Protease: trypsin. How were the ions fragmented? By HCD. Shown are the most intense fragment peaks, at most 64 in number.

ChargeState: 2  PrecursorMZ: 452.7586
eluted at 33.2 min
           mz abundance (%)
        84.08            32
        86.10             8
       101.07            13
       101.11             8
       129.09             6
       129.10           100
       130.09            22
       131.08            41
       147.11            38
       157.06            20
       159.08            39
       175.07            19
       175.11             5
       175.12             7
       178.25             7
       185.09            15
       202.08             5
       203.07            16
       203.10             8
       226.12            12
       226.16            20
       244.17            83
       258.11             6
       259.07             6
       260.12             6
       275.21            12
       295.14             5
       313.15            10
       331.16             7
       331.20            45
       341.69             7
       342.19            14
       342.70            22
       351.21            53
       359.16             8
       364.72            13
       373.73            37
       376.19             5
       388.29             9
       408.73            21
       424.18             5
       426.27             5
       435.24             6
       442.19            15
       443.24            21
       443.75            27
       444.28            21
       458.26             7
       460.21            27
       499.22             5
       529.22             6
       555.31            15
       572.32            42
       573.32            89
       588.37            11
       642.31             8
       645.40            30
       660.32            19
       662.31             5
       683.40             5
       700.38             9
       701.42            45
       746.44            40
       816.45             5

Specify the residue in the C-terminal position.
Lysine, symbol K.

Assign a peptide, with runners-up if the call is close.
SATGAEIKK - 0.99

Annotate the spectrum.
84.08: immonium K-NH3, 86.10: immonium L/I, 101.11: immonium K, 129.10: y1-H2O, 130.09: y1-NH3, 131.08: a2, 147.11: y1, 159.08: b2, 258.11: internal-GAE, 260.12: b3, 275.21: y2, 364.72: y7-H2O²⁺, 373.73: y7²⁺, 388.29: y3, 443.75: precursor-H2O²⁺, 499.22: b6-H2O, 588.37: y5, 645.40: y6, 746.44: y7
Probably co-isolated: SDKEISPK (2+, m/z 452.24): 203.07: b2, 244.17: y2, 331.16: b3, 331.20: y3, 444.28: y4, 460.21: b4, 573.32: y5, 660.32: b6, 701.42: y6, 816.45: y7